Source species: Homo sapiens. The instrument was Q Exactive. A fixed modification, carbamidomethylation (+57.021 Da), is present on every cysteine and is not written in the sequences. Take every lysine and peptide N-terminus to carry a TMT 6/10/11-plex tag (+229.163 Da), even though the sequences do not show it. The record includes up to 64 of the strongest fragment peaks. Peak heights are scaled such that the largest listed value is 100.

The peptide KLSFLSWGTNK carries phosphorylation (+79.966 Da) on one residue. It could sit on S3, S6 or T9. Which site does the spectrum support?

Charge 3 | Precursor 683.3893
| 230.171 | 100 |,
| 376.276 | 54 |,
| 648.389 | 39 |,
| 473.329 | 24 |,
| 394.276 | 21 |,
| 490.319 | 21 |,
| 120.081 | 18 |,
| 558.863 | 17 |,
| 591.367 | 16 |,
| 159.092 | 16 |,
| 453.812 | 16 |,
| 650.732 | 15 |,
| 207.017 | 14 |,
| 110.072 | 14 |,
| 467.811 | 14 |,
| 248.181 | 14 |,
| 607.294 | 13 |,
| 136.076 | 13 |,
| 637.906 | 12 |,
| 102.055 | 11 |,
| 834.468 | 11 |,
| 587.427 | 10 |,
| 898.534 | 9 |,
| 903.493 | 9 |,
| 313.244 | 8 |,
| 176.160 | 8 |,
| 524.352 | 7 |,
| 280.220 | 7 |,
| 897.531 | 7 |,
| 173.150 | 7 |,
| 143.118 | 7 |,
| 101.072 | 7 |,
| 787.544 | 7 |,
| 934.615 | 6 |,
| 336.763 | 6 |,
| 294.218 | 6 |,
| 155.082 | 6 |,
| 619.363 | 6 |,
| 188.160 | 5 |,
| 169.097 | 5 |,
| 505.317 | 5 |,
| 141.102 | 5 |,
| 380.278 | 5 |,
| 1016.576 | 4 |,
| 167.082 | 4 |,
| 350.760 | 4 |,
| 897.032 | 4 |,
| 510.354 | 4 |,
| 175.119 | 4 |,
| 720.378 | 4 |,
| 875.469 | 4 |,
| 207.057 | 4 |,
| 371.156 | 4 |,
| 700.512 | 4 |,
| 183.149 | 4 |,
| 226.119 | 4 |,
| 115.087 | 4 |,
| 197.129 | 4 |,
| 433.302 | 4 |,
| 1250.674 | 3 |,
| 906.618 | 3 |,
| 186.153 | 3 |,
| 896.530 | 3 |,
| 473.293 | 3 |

There is a fit between b3++ at 394.276, b4++ at 467.811 and b5++ at 524.352 and S6, and none between b3++ at 394.276, b4++ at 467.811 and b5++ at 524.352 and S3. The fragment evidence, y3+ at 591.367, y4+ at 648.389 and y5+ at 834.468, agrees with S6 but not with T9. The site of modification is S6; the peptide is KLSFLS(+79.97)WGTNK.

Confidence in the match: very high
Interpreted peaks: y1+ = 376.28 | y2+ = 490.32 | y3+ = 591.37 | y4+ = 648.39 | y5+ = 834.47 | b1+ = 587.43 | b1++ = 294.22 | b2+ = 700.51 | b2++ = 350.76 | b3+ = 787.54 | b3++ = 394.28 | b4+ = 934.62 | b4++ = 467.81 | b5++ = 524.35 | y2-NH3+ = 473.29 | y6-H3PO4+ = 903.49 | y7-H3PO4+ = 1016.58 | y9-H3PO4+ = 1250.67 | b6-H3PO4++ = 558.86 | a4+ = 906.62 | p-H3PO4+++ = 650.73 | immonium F = 120.08 | immonium W = 159.09 | intact tag = 230.17